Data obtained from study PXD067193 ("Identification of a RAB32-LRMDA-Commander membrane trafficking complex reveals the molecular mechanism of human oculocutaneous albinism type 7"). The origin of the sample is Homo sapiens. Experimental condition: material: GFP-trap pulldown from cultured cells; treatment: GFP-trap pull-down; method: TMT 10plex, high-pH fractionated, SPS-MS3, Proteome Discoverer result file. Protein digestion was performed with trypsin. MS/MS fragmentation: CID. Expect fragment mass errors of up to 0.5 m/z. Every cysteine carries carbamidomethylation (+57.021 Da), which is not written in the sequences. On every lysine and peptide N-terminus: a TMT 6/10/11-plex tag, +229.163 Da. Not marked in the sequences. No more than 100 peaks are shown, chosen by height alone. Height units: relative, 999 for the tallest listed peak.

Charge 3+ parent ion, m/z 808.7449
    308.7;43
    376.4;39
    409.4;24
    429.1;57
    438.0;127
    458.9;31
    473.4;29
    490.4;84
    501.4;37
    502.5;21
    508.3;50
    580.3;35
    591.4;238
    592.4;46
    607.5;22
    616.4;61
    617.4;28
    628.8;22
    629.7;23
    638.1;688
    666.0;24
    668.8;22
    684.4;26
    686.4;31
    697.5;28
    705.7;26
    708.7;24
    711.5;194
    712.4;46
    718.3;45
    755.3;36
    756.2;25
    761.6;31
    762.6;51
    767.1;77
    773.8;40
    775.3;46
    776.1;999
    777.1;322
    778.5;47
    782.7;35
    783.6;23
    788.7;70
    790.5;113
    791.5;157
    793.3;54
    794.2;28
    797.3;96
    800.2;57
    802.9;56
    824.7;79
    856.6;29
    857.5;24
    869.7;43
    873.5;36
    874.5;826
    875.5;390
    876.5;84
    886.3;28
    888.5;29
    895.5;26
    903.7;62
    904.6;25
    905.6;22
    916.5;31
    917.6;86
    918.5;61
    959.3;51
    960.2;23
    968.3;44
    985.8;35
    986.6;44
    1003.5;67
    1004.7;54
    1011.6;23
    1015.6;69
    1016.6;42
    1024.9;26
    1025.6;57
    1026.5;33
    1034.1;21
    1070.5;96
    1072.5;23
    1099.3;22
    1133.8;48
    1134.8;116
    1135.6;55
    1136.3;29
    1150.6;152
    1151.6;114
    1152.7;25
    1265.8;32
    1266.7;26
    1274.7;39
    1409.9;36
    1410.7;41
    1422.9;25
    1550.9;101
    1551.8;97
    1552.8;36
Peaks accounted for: 376.4 = y1; 438.0 = y5 2+; 490.4 = y2; 501.4 = b2; 580.3 = b9 2+; 591.4 = y3; 592.4 = y3 iso1; 616.4 = b3; 617.4 = b3 iso1; 638.1 = b10 2+; 711.5 = b11 2+; 776.1 = b12 2+; 874.5 = y5; 875.5 = y5 iso1; 916.5 = b6; 917.6 = b14 2+; 1003.5 = y6; 1004.7 = y6 iso1; 1015.6 = b7; 1016.6 = b7 iso1; 1072.5 = b8; 1150.6 = y7; 1151.6 = y7 iso1; 1265.8 = y8; 1266.7 = y8 iso1; 1274.7 = b10; 1409.9 = y10; 1550.9 = b12; 1551.8 = b12 iso1
Top candidate: RDDNSVVGSDFEPWTNK
Estimated confidence: very strong
Calculated mass: 2423.2123 Da
Intensity explained: 59%
Cleavages seen: 12 of 16
Measured neutral mass: 2423.213 Da
Stretches of unproven order: R1-D2, N4-V6, P13-W14